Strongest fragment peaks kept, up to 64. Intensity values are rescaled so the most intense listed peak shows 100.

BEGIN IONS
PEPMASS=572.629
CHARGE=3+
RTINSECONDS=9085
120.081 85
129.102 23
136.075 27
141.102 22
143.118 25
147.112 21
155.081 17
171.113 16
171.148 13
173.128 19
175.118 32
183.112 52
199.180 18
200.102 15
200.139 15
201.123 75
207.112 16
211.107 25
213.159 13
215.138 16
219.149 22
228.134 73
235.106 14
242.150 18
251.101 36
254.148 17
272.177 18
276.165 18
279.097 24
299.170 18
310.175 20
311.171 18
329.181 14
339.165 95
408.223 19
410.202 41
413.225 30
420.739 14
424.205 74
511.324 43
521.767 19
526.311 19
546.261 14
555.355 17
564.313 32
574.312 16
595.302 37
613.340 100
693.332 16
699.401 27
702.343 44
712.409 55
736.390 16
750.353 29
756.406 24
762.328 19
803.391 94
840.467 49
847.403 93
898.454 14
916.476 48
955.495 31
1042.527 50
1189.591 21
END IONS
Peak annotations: y1 175.118, y2 276.165, y3 413.225, y4 526.311, y5 613.340, y6 712.409, y8 840.467, y8^2 420.739, y9 955.495, y10 1042.527, y10^2 521.767, y11 1189.591, y11^2 595.302, b2-H2O 211.107, b3-H2O 339.165, b4-H2O 410.202, a2 201.123, a3 329.181, internal VQA 299.170, imm. F 120.081
Candidate: EVQAVFSDGAVSLHTR (99%)
Modified residues: none; Formula: C74H118N22O25; Cleavages seen: 10 of 15; Taxon: Homo sapiens; Precursor neutral mass: 1714.865 Da
Probably mixed in: GGILTSTGFYK (2+), giving y1 147.112, b3 228.134, y2 310.175, y6 702.343, y7 803.391, y8 916.476

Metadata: This one is from Homo sapiens. Conditions of this sample: strain: K562; treatment: none (nuclear proteome); extract: nuclear extract, FASP digest; method: label-free, SAX fractionation; fraction: SAX pH 11. The spectra were recorded with HCD fragmentation.